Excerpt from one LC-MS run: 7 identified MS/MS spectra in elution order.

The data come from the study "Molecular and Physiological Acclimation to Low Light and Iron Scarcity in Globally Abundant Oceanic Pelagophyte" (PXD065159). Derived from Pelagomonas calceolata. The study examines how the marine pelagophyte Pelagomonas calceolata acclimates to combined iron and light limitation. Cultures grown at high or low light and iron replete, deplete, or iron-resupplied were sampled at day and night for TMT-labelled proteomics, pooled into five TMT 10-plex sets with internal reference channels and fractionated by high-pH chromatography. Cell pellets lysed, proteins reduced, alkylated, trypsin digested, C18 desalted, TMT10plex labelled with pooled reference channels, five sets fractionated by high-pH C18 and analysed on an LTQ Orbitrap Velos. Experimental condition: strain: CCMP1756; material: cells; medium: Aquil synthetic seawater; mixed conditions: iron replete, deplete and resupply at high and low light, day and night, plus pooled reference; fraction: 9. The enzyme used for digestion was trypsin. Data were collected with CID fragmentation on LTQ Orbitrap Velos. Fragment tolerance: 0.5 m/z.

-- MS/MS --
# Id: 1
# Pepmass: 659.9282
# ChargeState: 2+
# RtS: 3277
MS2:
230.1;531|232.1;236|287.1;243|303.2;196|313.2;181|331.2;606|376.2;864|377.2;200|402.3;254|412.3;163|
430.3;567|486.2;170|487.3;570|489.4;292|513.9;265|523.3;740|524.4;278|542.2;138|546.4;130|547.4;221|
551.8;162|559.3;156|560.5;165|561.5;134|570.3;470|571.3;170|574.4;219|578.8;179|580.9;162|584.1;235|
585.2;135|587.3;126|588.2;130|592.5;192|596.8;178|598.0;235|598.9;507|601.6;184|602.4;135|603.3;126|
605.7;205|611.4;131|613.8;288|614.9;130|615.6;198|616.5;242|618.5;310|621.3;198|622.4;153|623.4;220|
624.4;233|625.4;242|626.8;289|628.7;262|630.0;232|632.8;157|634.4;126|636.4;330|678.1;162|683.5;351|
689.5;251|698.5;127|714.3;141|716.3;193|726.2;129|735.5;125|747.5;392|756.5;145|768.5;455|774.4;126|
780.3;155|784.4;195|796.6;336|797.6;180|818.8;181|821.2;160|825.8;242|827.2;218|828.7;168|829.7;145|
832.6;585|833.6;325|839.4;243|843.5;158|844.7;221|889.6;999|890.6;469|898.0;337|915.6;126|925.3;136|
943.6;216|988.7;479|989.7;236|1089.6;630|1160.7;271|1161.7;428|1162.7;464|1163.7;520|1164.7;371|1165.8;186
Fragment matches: 376.2 -> y1; 523.3 -> y2; 636.4 -> y3; 735.5 -> y4; 832.6 -> y5; 889.6 -> y6; 988.7 -> y7; 331.2 -> b1; 430.3 -> b2; 487.3 -> b3; 683.5 -> b5; 796.6 -> b6; 943.6 -> b7; 618.5 -> y3-H2O; 412.3 -> b2-H2O; 303.2 -> a1; 402.3 -> a2; 377.2 -> y1 isotope; 524.4 -> y2 isotope; 797.6 -> b6 isotope; 833.6 -> y5 isotope; 890.6 -> y6 isotope; 989.7 -> y7 isotope
Sequences that fit:
  (tmt)-TVGPVLFK(tmt) | very strong, 99%
Precursor error: -0.6 ppm; Observed mass: 1317.842 Da

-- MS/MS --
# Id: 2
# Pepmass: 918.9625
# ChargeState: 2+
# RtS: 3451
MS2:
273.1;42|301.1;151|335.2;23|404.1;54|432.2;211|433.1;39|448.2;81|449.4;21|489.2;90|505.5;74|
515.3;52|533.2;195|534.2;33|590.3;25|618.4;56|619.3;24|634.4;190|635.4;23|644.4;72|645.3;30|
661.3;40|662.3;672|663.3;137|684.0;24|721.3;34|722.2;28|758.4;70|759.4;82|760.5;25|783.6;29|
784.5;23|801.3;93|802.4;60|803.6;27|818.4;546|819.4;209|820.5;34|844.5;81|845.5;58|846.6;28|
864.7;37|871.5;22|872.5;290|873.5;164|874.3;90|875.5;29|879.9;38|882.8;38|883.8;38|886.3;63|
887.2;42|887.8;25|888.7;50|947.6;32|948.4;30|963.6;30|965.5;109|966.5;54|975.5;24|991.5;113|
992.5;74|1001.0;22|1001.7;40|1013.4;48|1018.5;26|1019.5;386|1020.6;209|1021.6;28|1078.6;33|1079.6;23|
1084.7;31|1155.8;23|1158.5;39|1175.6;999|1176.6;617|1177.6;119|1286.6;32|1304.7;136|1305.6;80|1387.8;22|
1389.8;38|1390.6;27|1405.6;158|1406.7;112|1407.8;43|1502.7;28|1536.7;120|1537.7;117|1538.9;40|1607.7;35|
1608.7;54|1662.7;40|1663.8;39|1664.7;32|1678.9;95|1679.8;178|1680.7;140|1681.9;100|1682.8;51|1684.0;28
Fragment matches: 335.2 -> y2; 448.2 -> y3; 721.3 -> y6; 818.4 -> y7; 965.5 -> y8; 1078.6 -> y9; 1175.6 -> y10; 1304.7 -> y11; 1405.6 -> y12; 1536.7 -> y13; 301.1 -> b1; 432.2 -> b2; 533.2 -> b3; 662.3 -> b4; 759.4 -> b5; 872.5 -> b6; 1019.5 -> b7; 1389.8 -> b11; 1502.7 -> b12; 1662.7 -> b13; 801.3 -> y7-NH3; 1158.5 -> y10-NH3; 1286.6 -> y11-H2O; 515.3 -> b3-H2O; 644.4 -> b4-H2O; 273.1 -> a1; 634.4 -> a4; 844.5 -> a6; 991.5 -> a7; 433.1 -> b2 isotope; 449.4 -> y3 isotope; 534.2 -> b3 isotope; 663.3 -> b4 isotope; 760.5 -> b5 isotope; 802.4 -> y7-NH3 isotope; 819.4 -> y7 isotope; 873.5 -> b6 isotope; 966.5 -> y8 isotope; 1020.6 -> b7 isotope; 1079.6 -> y9 isotope; 1176.6 -> y10 isotope; 1305.6 -> y11 isotope; 1390.6 -> b11 isotope; 1406.7 -> y12 isotope; 1537.7 -> y13 isotope; 1663.8 -> b13 isotope
Sequences that fit:
  (tmt)-AMTEPLFPGSELC(cam)R | very strong, 99%
Precursor error: -0.5 ppm; Observed mass: 1835.910 Da

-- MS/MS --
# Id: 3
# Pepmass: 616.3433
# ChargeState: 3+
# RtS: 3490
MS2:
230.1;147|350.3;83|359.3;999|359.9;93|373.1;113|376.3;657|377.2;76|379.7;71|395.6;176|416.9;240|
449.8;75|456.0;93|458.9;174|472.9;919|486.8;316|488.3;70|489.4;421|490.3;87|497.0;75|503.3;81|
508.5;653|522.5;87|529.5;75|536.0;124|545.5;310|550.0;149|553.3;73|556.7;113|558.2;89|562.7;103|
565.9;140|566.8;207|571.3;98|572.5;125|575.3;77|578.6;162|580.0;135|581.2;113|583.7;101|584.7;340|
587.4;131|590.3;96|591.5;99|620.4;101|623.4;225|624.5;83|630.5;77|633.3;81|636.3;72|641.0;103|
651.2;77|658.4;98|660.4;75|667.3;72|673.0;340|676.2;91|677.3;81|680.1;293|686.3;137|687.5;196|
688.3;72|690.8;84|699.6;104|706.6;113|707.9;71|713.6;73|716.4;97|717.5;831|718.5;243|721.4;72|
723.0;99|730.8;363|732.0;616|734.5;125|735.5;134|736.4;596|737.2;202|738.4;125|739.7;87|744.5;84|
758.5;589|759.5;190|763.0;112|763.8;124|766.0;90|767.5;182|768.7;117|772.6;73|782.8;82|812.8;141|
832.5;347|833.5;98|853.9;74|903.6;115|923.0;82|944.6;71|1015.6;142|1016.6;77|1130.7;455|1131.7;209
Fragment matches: 376.3 -> y1; 489.4 -> y2; 620.4 -> y3; 717.5 -> y4; 832.5 -> y5; 903.6 -> y6; 545.5 -> y7²⁺; 687.5 -> b4; 758.5 -> b5; 944.6 -> b6; 472.9 -> b6²⁺; 1015.6 -> b7; 508.5 -> b7²⁺; 1130.7 -> b8; 565.9 -> b8²⁺; 680.1 -> b10²⁺; 736.4 -> b11²⁺; 377.2 -> y1 isotope; 490.3 -> y2 isotope; 688.3 -> b4 isotope; 718.5 -> y4 isotope; 759.5 -> b5 isotope; 833.5 -> y5 isotope; 1016.6 -> b7 isotope; 1131.7 -> b8 isotope
Sequences that fit:
  (tmt)-VETQAWADPMLK(tmt) | very strong, 99%
Precursor error: +0.9 ppm; Observed mass: 1846.008 Da

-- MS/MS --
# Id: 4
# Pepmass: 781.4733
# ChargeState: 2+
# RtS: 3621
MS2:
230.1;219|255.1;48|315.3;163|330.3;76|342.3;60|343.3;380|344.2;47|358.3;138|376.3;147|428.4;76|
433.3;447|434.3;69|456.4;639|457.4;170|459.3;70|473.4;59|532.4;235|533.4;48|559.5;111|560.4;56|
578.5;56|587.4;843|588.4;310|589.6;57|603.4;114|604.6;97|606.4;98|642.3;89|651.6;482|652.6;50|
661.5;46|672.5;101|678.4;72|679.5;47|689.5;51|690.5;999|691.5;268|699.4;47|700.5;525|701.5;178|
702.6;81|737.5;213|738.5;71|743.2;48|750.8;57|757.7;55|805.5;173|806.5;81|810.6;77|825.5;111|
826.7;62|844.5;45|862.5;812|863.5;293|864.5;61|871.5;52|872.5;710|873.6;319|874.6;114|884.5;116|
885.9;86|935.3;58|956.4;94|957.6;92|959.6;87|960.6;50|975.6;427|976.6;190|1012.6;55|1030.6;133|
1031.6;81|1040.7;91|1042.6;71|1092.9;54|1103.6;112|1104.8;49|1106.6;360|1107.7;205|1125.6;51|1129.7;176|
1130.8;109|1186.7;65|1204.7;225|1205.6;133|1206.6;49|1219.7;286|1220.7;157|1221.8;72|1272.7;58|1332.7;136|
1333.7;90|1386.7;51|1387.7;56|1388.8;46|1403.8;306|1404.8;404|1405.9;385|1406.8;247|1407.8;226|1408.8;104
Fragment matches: 376.3 -> y1; 433.3 -> y2; 532.4 -> y3; 603.4 -> y4; 690.5 -> y5; 805.5 -> y6; 862.5 -> y7; 975.6 -> y8; 1106.6 -> y9; 1219.7 -> y10; 343.3 -> b1; 456.4 -> b2; 587.4 -> b3; 700.5 -> b4; 872.5 -> b6; 959.6 -> b7; 1030.6 -> b8; 1129.7 -> b9; 1186.7 -> b10; 358.3 -> y1-H2O; 844.5 -> y7-H2O; 1012.6 -> b8-H2O; 315.3 -> a1; 428.4 -> a2; 559.5 -> a3; 672.5 -> a4 or y5-H2O; 434.3 -> y2 isotope; 457.4 -> b2 isotope; 533.4 -> y3 isotope; 588.4 -> b3 isotope; 691.5 -> y5 isotope; 701.5 -> b4 isotope; 806.5 -> y6 isotope; 863.5 -> y7 isotope; 873.6 -> b6 isotope; 960.6 -> b7 isotope; 976.6 -> y8 isotope; 1031.6 -> b8 isotope; 1107.7 -> y9 isotope; 1130.8 -> b9 isotope; 1220.7 -> y10 isotope
Sequences that fit:
  (tmt)-LLMIGDSAVGK(tmt) | very strong, 99%
Precursor error: +0.4 ppm; Observed mass: 1560.932 Da

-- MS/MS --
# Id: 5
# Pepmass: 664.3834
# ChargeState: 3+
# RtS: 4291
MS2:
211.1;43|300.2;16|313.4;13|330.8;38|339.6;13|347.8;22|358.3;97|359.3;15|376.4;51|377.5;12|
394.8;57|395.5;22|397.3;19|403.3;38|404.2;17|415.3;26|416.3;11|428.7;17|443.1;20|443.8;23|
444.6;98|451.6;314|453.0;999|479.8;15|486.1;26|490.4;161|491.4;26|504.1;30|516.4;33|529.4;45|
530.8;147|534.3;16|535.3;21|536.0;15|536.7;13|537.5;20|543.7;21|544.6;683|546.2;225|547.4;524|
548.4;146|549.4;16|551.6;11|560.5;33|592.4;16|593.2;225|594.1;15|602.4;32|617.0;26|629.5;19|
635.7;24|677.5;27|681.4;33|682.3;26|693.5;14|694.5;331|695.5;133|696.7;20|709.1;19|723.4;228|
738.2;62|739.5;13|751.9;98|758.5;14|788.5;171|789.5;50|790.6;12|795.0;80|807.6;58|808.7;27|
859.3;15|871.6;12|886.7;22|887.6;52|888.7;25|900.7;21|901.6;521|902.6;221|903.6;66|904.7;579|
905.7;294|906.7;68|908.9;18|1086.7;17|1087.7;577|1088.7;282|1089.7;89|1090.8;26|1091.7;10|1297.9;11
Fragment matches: 376.4 -> y1; 490.4 -> y2; 694.5 -> y4; 807.6 -> y5; 904.7 -> y6; 453.0 -> y6²⁺; 546.2 -> y7²⁺; 602.4 -> y8²⁺; 788.5 -> b5; 901.6 -> b6; 451.6 -> b6²⁺; 1087.7 -> b7; 544.6 -> b7²⁺; 593.2 -> b8²⁺; 751.9 -> b11²⁺; 358.3 -> y1-H2O; 677.5 -> y4-NH3; 887.6 -> y6-NH3; 547.4 -> y3 or b3; 723.4 -> y10²⁺ or b10²⁺; 359.3 -> y1-H2O isotope; 377.5 -> y1 isotope; 491.4 -> y2 isotope; 695.5 -> y4 isotope; 789.5 -> b5 isotope; 888.7 -> y6-NH3 isotope; 902.6 -> b6 isotope; 905.7 -> y6 isotope; 1088.7 -> b7 isotope
Sequences that fit:
  (tmt)-STELQLWPIFGNK(tmt) | very strong, 99%
Precursor error: -0.5 ppm; Observed mass: 1990.128 Da

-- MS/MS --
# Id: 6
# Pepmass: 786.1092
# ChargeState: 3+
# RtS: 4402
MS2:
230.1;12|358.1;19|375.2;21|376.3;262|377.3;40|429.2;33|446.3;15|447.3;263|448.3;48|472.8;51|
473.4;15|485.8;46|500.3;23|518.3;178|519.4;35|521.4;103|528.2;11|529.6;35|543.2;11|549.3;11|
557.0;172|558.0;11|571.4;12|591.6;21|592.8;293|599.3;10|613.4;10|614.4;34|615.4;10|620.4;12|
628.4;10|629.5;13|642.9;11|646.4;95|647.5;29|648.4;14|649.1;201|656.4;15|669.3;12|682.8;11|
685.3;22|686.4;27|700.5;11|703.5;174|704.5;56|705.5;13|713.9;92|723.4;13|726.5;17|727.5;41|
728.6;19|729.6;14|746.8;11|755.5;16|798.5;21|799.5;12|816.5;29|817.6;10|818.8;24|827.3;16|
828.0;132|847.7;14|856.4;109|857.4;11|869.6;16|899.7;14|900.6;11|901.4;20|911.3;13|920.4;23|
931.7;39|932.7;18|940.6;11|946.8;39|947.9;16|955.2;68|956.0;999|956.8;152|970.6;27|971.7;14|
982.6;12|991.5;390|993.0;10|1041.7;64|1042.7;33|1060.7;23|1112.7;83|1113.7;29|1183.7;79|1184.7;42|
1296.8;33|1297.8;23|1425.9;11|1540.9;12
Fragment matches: 376.3 -> y1; 447.3 -> y2; 518.3 -> y3; 646.4 -> y4; 703.5 -> y5; 816.5 -> y6; 931.7 -> y7; 1060.7 -> y8; 614.4 -> b4; 727.5 -> b5; 970.6 -> b8; 1041.7 -> b9; 521.4 -> b9²⁺; 1112.7 -> b10; 557.0 -> b10²⁺; 1183.7 -> b11; 592.8 -> b11²⁺; 1296.8 -> b12; 649.1 -> b12²⁺; 1540.9 -> b14; 856.4 -> b16²⁺; 956.0 -> b18²⁺; 991.5 -> b19²⁺; 500.3 -> y3-H2O; 686.4 -> y5-NH3; 798.5 -> y6-H2O; 377.3 -> y1 isotope; 448.3 -> y2 isotope; 519.4 -> y3 isotope; 615.4 -> b4 isotope; 647.5 -> y4 isotope; 728.6 -> b5 isotope; 799.5 -> y6-H2O isotope; 817.6 -> y6 isotope; 932.7 -> y7 isotope; 971.7 -> b8 isotope; 1113.7 -> b10 isotope; 1184.7 -> b11 isotope
Sequences that fit:
  (tmt)-AALELGDAAAALEDLGQAAK(tmt) | very strong, 99%
Precursor error: +0.3 ppm; Observed mass: 2355.306 Da

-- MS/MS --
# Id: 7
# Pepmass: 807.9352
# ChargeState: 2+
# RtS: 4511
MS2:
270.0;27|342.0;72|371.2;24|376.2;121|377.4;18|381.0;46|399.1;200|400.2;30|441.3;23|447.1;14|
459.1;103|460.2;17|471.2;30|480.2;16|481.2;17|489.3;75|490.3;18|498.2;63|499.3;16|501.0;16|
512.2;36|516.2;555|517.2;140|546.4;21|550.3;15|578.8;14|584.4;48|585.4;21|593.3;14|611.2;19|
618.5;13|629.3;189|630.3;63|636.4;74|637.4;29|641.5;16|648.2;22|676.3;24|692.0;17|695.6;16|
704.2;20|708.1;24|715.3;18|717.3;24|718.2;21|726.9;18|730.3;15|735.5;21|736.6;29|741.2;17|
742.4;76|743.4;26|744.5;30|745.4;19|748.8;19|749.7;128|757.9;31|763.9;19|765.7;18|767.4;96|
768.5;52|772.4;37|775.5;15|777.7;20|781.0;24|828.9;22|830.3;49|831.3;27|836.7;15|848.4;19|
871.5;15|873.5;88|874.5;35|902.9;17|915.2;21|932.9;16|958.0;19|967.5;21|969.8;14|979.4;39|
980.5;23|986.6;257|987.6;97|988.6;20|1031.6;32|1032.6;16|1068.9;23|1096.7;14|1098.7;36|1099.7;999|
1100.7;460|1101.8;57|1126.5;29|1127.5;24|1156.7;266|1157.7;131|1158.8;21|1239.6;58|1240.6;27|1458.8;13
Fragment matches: 459.1 -> y4; 516.2 -> y5; 629.3 -> y6; 742.4 -> y7; 1031.6 -> y9; 471.2 -> b3; 584.4 -> b4; 744.5 -> b5; 873.5 -> b6; 986.6 -> b7; 1099.7 -> b8; 1156.7 -> b9; 441.3 -> y4-H2O; 498.2 -> y5-H2O; 1126.5 -> y10-H2O; 1239.6 -> y11-H2O; 460.2 -> y4 isotope; 499.3 -> y5-H2O isotope; 517.2 -> y5 isotope; 585.4 -> b4 isotope; 630.3 -> y6 isotope; 743.4 -> y7 isotope; 745.4 -> b5 isotope; 874.5 -> b6 isotope; 987.6 -> b7 isotope; 1032.6 -> y9 isotope; 1100.7 -> b8 isotope; 1127.5 -> y10-H2O isotope; 1157.7 -> b9 isotope; 1240.6 -> y11-H2O isotope
Sequences that fit:
  (tmt)-GALLC(cam)ELLGPDEV | very strong, 99%
Precursor error: +1.3 ppm; Observed mass: 1613.856 Da